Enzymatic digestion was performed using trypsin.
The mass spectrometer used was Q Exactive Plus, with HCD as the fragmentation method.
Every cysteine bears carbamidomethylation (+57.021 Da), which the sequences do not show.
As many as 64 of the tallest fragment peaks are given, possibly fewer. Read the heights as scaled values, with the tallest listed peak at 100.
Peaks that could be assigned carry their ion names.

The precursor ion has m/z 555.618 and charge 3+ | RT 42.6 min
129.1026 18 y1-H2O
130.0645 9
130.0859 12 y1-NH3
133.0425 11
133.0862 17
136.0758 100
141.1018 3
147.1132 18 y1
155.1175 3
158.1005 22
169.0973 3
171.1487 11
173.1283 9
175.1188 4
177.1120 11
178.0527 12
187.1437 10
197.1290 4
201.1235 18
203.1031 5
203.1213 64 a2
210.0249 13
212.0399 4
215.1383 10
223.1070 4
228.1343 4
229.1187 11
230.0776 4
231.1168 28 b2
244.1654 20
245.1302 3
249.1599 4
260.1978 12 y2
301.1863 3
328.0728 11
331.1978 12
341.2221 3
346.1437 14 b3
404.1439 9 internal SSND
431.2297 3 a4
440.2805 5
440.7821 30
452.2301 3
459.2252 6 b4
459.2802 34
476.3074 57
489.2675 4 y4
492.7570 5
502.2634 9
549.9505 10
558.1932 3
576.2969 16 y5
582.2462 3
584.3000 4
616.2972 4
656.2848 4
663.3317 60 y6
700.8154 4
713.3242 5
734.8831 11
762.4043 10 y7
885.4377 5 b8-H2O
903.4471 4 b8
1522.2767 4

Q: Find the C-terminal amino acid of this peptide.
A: Lysine (K).

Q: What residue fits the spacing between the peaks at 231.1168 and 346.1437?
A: It works out to 115.0269, which fits aspartate (D) (residue mass 115.0269).

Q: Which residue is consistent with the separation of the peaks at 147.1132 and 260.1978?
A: The gap comes to 113.0846. The residue that fits is leucine or isoleucine (L/I), residue mass 113.0841.

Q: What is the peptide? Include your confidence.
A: MVDILTETVSSNDLK
Probability: 99%

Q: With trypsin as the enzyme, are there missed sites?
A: Count: 0.